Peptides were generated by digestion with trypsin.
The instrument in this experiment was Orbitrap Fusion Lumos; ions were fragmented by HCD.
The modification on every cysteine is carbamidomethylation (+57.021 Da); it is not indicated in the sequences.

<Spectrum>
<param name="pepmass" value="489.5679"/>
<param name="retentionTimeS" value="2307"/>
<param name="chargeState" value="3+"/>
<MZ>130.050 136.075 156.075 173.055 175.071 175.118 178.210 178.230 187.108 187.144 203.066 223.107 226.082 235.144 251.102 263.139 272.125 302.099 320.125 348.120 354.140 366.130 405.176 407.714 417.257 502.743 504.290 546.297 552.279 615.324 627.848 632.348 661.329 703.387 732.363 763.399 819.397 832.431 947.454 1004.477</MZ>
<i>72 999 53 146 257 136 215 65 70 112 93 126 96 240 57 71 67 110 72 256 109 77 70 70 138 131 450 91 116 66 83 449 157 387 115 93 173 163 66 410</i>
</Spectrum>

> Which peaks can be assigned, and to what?
175.118 -> y1; 417.257 -> y2; 546.297 -> y3; 661.329 -> y4; 732.363 -> y5; 819.397 -> y6; 226.082 -> b2-H2O; 354.140 -> b3-H2O; 136.075 -> Imm-Y

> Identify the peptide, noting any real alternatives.
ENQIYSADEK[+114.0429]R [0.99]

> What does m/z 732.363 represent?
m/z 732.363 is labelled y5, which refers to the last 5 residues (ADEKR), charge 1+.

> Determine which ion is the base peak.
Peak at m/z 136.075, assigned Imm-Y: the immonium ion of tyrosine.

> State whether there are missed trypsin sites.
None were missed.